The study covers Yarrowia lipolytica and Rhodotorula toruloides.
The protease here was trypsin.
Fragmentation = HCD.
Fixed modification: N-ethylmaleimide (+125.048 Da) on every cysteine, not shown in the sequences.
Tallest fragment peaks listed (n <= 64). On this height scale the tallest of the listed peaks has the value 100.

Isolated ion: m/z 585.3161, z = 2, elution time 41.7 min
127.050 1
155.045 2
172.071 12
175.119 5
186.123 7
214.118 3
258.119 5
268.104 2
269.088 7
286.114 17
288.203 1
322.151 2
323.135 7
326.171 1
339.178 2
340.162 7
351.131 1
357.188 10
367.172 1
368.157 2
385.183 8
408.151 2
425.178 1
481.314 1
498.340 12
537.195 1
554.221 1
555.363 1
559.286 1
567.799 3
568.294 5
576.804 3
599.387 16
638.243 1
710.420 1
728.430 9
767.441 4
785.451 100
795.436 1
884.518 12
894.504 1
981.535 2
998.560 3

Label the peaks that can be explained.
- 155.05: b(2)-NH3
- 172.07: b(2)
- 175.12: y(1)
- 186.12: internal NV-CO
- 214.12: internal NV
- 258.12: a(3)
- 268.10: b(3)-H2O
- 269.09: b(3)-NH3
- 286.11: b(3)
- 288.20: y(2)
- 357.19: a(4)
- 367.17: b(4)-H2O
- 368.16: b(4)-NH3
- 385.18: b(4)
- 425.18: b(5)-NH3
- 481.31: y(4)-NH3
- 498.34: y(4)
- 554.22: b(6)-NH3
- 576.80: p-NH3^2+
- 599.39: y(5)
- 710.42: y(6)-H2O
- 728.43: y(6)
- 767.44: y(7)-H2O
- 785.45: y(7)
- 884.52: y(8)
- 981.54: y(9)-NH3
- 998.56: y(9)

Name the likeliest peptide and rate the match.
GNNVGETPLIR
Confidence: near certain, 99%
Competing matches: none found

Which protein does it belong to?
HTH APSES-type domain-containing protein (AAT19DRAFT_16372, A0A2T0A356, Rhodotorula toruloides), residues 319 to 329 (other genes whose proteins hold it: 3).

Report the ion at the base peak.
Identity of m/z 785.451: y(7) - the last 7 residues (GETPLIR), charge 1+.

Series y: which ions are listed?
y1, y2, y4, y5, y6, y7, y8 and y9.